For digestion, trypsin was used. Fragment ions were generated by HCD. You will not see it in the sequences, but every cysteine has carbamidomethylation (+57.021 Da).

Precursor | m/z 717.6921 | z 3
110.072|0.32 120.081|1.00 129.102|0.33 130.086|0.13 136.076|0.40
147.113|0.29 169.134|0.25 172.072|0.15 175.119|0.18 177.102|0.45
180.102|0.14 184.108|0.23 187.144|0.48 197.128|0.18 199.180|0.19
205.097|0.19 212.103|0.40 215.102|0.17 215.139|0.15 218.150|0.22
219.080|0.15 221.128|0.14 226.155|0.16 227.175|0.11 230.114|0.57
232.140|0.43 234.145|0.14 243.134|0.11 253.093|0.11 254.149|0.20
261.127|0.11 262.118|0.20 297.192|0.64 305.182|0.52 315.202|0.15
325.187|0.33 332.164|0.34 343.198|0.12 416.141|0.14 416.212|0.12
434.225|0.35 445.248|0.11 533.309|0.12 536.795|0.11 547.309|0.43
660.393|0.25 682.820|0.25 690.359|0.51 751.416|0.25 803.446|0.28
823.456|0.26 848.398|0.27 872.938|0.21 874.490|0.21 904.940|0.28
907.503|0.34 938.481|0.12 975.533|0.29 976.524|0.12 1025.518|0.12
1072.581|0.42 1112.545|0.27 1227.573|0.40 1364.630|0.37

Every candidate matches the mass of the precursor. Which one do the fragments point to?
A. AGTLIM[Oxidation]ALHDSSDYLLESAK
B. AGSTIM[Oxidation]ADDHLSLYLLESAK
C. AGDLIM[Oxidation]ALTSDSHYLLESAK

A
Counting the matched b and y ions gives 17 for A, 7 for B and 7 for C.

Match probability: 0.99
Annotation: immonium H = 110.07, y(1)-18 = 129.10, y(1)-17 = 130.09, immonium Y = 136.08, y(1) = 147.11, b(3)-18 = 212.10, y(2) = 218.15, b(3) = 230.11, y(3) = 305.18, a(4) = 315.20, b(4)-18 = 325.19, int(IM[Oxidation]A) = 332.16, b(4) = 343.20, y(4)-18 = 416.21, y(4) = 434.23, int(LIM[Oxidation]A) = 445.25, y(5) = 547.31, y(6) = 660.39, y(12)^2 = 682.82, y(7) = 823.46, y(15)^2 = 848.40, y(16)-64^2 = 872.94, y(16)^2 = 904.94, y(8) = 938.48, y(9) = 1025.52, y(10) = 1112.55, y(11) = 1227.57, y(12) = 1364.63